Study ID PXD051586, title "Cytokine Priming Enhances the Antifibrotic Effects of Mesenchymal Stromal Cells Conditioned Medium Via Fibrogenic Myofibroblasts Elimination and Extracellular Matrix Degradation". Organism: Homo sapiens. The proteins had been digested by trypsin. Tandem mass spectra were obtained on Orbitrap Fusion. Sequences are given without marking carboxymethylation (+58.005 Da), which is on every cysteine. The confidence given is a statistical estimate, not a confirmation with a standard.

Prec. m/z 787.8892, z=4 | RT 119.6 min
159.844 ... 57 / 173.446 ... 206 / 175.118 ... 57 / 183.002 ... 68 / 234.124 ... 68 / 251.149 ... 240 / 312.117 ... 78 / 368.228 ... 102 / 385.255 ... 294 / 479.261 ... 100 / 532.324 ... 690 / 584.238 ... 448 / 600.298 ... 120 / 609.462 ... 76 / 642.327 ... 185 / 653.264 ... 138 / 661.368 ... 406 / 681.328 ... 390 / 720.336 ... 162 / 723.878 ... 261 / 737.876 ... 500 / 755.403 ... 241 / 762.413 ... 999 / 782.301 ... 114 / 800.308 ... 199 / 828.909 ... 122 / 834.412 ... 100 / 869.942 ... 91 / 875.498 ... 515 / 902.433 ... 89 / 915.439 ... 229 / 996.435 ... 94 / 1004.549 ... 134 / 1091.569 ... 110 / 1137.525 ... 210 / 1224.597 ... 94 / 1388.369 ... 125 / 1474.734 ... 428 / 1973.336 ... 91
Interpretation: LHLDYIGPCKYIPPCLDSELTEFPLR, 99%
Source protein: SPARC (SPARC, P09486) | Species: Homo sapiens | Precursor neutral mass: 3147.528 Da
Interpreted peaks:
159.844 ... 57 ? / 173.446 ... 206 ? / 175.118 ... 57 y1 / 183.002 ... 68 ? / 234.124 ... 68 ? / 251.149 ... 240 b2 / 312.117 ... 78 ? / 368.228 ... 102 y3-NH3 / 385.255 ... 294 y3 / 479.261 ... 100 b4 / 532.324 ... 690 y4 / 584.238 ... 448 int(PPCLD) / 600.298 ... 120 ? / 609.462 ... 76 ? / 642.327 ... 185 b5 / 653.264 ... 138 ? / 661.368 ... 406 y5 / 681.328 ... 390 b11^2 / 720.336 ... 162 ? / 723.878 ... 261 ? / 737.876 ... 500 b12^2 / 755.403 ... 241 b6 / 762.413 ... 999 y6 / 782.301 ... 114 ? / 800.308 ... 199 ? / 828.909 ... 122 y14-H2O^2 / 834.412 ... 100 ? / 869.942 ... 91 ? / 875.498 ... 515 y7 / 902.433 ... 89 ? / 915.439 ... 229 b15^2 / 996.435 ... 94 ? / 1004.549 ... 134 y8 / 1091.569 ... 110 y9 / 1137.525 ... 210 b19^2 / 1224.597 ... 94 ? / 1388.369 ... 125 ? / 1474.734 ... 428 b12 / 1973.336 ... 91 ?